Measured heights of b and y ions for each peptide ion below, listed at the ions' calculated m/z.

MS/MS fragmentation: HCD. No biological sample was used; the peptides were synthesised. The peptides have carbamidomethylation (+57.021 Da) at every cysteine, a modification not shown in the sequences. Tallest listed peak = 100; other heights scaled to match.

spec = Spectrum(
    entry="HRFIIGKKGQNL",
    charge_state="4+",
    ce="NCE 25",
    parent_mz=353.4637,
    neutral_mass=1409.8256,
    mz=[132.102,147.587,221.121,246.145,277.664,294.167,327.543,334.206,362.716,389.237,426.764,427.251,441.236,490.811,519.322,554.320,583.351,667.404,724.425],
    intensity=[36,3,9,2,35,5,3,40,12,13,5,100,8,5,4,45,21,7,4],
    ann=["y(1)","b(2)²⁺","b(3)²⁺","y(2)","b(4)²⁺","b(2)","b(8)³⁺","b(5)²⁺","b(6)²⁺","b(10)³⁺","b(7)²⁺","b(11)³⁺","b(3)","b(8)²⁺","b(9)²⁺","b(4)","b(10)²⁺","b(5)","b(6)"]
)

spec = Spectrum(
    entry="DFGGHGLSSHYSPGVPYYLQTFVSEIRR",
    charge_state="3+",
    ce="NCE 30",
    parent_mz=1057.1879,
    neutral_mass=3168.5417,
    mz=[175.119,263.103,444.304,498.220,504.285,514.204,568.315,571.226,623.268,624.857,660.379,684.310,700.305,706.388,749.839,771.342,836.446,858.374,885.981,906.516,914.491,961.429,963.018,995.433,1006.534,1088.065,1156.595,1158.496,1200.111,1243.627,1245.528,1300.169,1328.680],
    intensity=[52,5,12,9,9,24,10,45,14,18,8,31,9,15,13,15,100,12,8,7,7,6,65,11,51,54,39,14,36,52,18,13,32],
    ann=["y(1)","b(2)","y(3)","b(10)²⁺","y(8)²⁺","b(5)","y(9)²⁺","b(6)","b(12)²⁺","y(10)²⁺","y(5)","b(7)","b(14)²⁺","y(11)²⁺","b(15)²⁺","b(8)","y(13)²⁺","b(9)","y(14)²⁺","y(7)","y(15)²⁺","b(18)²⁺","y(16)²⁺","b(10)","y(17)²⁺","y(18)²⁺","y(19)²⁺","b(11)","y(20)²⁺","y(21)²⁺","b(12)","y(22)²⁺","y(23)²⁺"]
)

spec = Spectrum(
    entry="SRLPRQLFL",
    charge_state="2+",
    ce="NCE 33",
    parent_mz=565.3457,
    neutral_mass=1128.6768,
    mz=[132.102,244.140,279.170,305.693,357.224,369.722,426.264,499.798,521.830,610.378,676.414,773.467,886.551],
    intensity=[19,43,69,39,25,26,22,58,9,13,4,100,98],
    ann=["y(1)","b(2)","y(2)","b(5)²⁺","b(3)","b(6)²⁺","b(7)²⁺","b(8)²⁺","y(8)²⁺","b(5)","y(5)","y(6)","y(7)"]
)

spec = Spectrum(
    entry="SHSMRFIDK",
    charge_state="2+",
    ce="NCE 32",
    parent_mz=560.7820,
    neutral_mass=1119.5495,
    mz=[147.113,225.098,262.140,300.140,312.130,373.674,375.224,430.216,487.729,517.266,599.272,678.393,746.340,809.434,859.424,896.466,974.451],
    intensity=[30,100,23,3,8,6,3,5,22,26,5,5,6,15,15,79,20],
    ann=["y(1)","b(2)","y(2)","b(5)²⁺","b(3)","b(6)²⁺","y(3)","b(7)²⁺","b(8)²⁺","y(8)²⁺","b(5)","y(5)","b(6)","y(6)","b(7)","y(7)","b(8)"]
)

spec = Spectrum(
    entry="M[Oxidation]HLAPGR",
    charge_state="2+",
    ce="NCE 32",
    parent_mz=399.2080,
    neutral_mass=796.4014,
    mz=[175.119,285.102,325.690,329.193,398.186,400.230,513.314,650.373],
    intensity=[28,27,33,48,10,80,100,17],
    ann=["y(1)","b(2)","y(6)²⁺","y(3)","b(3)","y(4)","y(5)","y(6)"]
)

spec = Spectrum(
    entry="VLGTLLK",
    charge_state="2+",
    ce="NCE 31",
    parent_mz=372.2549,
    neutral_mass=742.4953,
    mz=[147.113,213.160,260.197,270.181,322.721,371.229,373.281,474.329,484.313,531.350,644.434],
    intensity=[37,18,66,2,1,1,19,9,1,100,52],
    ann=["y(1)","b(2)","y(2)","b(3)","y(6)²⁺","b(4)","y(3)","y(4)","b(5)","y(5)","y(6)"]
)

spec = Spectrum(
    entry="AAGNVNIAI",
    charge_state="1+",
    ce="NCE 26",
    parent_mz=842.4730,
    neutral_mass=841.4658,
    mz=[143.081,200.103,203.139,314.146,316.223,413.214,430.266,527.257,529.334,640.341,643.377,700.399,711.378,771.436],
    intensity=[1,1,1,13,1,36,7,29,3,100,1,2,36,1],
    ann=["b(2)","b(3)","y(2)","b(4)","y(3)","b(5)","y(4)","b(6)","y(5)","b(7)","y(6)","y(7)","b(8)","y(8)"]
)

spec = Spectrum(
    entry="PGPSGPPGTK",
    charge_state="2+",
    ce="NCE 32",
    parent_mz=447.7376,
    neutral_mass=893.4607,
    mz=[147.113,155.081,248.160,339.166,370.701,396.188,399.211,402.235,499.287,556.309,590.293,643.341,740.394,797.415],
    intensity=[30,61,6,5,95,5,13,5,17,32,6,28,47,100],
    ann=["y(1)","b(2)","y(2)","b(4)","y(8)²⁺","b(5)","y(9)²⁺","y(4)","y(5)","y(6)","b(7)","y(7)","y(8)","y(9)"]
)

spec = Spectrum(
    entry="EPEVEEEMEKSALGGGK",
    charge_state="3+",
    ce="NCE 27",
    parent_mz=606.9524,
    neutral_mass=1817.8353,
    mz=[147.113,204.134,216.134,227.103,261.156,318.177,356.145,359.216,423.738,431.261,455.214,489.258,502.298,553.779,589.330,618.300,682.822,717.425,732.356,796.877,846.468,977.508,1106.551],
    intensity=[1,1,1,1,1,5,1,3,2,5,1,6,2,11,7,33,100,4,33,25,2,2,1],
    ann=["y(1)","y(2)","y(5)²⁺","b(2)","y(3)","y(4)","b(3)","y(8)²⁺","y(9)²⁺","y(5)","b(4)","y(10)²⁺","y(6)","y(11)²⁺","y(7)","y(12)²⁺","y(13)²⁺","y(8)","y(14)²⁺","y(15)²⁺","y(9)","y(10)","y(11)"]
)

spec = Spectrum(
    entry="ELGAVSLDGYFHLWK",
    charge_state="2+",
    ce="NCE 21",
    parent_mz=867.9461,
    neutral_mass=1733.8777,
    mz=[147.113,243.134,300.155,333.192,371.193,446.276,470.261,557.293,583.335,670.377,682.854,718.372,730.404,746.883,785.404,893.467,950.488,1005.489,1065.515,1178.599,1265.631,1289.616,1364.700,1402.700,1492.758,1588.779],
    intensity=[16,7,8,36,37,17,49,10,15,9,16,10,19,38,23,9,52,7,42,18,100,12,28,13,10,8],
    ann=["y(1)","b(2)","b(3)","y(2)","b(4)","y(3)","b(5)","b(6)","y(4)","b(7)","y(11)²⁺","y(12)²⁺","y(5)","y(13)²⁺","b(8)","y(6)","y(7)","b(10)","y(8)","y(9)","y(10)","b(12)","y(11)","b(13)","y(13)","b(14)"]
)